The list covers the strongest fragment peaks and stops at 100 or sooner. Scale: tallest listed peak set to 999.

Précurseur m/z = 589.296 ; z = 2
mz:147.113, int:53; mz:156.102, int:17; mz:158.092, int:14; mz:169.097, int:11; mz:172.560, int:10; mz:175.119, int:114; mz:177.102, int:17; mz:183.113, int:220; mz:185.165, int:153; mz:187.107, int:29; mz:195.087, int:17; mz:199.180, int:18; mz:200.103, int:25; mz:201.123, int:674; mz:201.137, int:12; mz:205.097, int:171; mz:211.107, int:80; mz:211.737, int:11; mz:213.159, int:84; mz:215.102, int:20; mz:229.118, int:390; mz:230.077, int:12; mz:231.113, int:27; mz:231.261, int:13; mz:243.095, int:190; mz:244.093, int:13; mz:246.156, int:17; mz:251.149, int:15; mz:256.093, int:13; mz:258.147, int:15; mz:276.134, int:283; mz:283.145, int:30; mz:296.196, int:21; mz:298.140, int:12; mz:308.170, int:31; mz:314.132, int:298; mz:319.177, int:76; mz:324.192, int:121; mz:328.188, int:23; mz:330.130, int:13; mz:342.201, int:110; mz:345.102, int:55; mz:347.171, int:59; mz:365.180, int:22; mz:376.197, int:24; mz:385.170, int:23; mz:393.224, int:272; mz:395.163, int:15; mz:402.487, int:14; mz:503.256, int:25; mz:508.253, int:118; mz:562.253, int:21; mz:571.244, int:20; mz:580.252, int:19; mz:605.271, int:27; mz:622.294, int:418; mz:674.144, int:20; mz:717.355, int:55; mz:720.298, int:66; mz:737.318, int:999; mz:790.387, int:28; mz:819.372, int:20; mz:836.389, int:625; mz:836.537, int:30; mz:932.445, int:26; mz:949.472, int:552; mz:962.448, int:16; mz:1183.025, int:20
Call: EVLVDNDFAR (99%)
Elemental formula: C51H80N14O18
Calculated monoisotopic mass: 1176.5775 Da
Taxon: Bdellovibrio bacteriovorus
Order not fixed by the main ion series: E1-V2
Fragment annotation: 158.092 (y1-NH3+), 175.119 (y1+), 185.165 (internal VL-CO), 187.107 (internal VD-CO), 201.123 (a2+), 211.107 (b2-H2O+), 213.159 (internal VL), 215.102 (internal VD), 229.118 (b2+), 230.077 (internal DN), 246.156 (y2+), 324.192 (b3-H2O+), 328.188 (internal LVD), 342.201 (b3+), 345.102 (internal DND), 376.197 (y3-NH3+), 393.224 (y3+), 508.253 (y4+), 605.271 (y5-NH3+), 622.294 (y5+), 720.298 (y6-NH3+), 737.318 (y6+), 836.389 (y7+), 949.472 (y8+)

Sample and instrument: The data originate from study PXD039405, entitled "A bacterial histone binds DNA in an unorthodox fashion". Recorded for this sample: organism: Bdellovibrio bacteriovorus; material: cells; extract: whole cell extract; method: Q Exactive, HCD, 120 min gradient. Enzyme used for proteolysis: trypsin. The fragments were produced by HCD.